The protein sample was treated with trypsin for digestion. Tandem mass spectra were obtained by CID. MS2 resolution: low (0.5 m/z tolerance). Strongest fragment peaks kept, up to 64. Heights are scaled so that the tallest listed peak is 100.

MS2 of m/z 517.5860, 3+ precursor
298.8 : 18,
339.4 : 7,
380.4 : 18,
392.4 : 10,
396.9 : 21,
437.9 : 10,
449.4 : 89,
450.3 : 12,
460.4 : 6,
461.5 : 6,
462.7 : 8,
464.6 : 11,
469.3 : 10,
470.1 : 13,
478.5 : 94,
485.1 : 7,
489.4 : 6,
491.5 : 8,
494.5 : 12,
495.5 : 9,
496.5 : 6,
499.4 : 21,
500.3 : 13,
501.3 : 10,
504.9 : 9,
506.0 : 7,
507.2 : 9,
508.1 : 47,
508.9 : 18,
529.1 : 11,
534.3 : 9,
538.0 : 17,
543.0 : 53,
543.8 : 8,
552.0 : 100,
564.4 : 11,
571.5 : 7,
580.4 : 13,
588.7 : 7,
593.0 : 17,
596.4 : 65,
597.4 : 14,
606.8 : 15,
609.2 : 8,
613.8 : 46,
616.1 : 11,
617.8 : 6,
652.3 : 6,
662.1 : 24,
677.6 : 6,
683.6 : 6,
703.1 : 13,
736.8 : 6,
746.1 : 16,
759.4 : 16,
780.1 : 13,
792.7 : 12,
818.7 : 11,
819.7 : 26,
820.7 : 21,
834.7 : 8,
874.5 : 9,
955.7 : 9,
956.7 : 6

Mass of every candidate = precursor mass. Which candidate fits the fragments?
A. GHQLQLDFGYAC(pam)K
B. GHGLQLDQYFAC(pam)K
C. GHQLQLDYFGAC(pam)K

Choose C, GHQLQLDYFGAC(pam)K.

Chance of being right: 0.85
Fragment matches:
392.4: y3+
449.4: y4+
596.4: y5+
298.8: y5++
759.4: y6+
380.4: y6++
874.5: y7+
437.9: y7++
494.5: y8++
564.4: b5+
677.6: b6+
339.4: b6++
396.9: b7++
955.7: b8+
478.5: b8++
552.0: b9++
580.4: b10++
616.1: b11++
703.1: b12++
543.0: b9-H2O++
571.5: b10-H2O++
450.3: y4+ M+1
597.4: y5+ M+1
956.7: b8+ M+1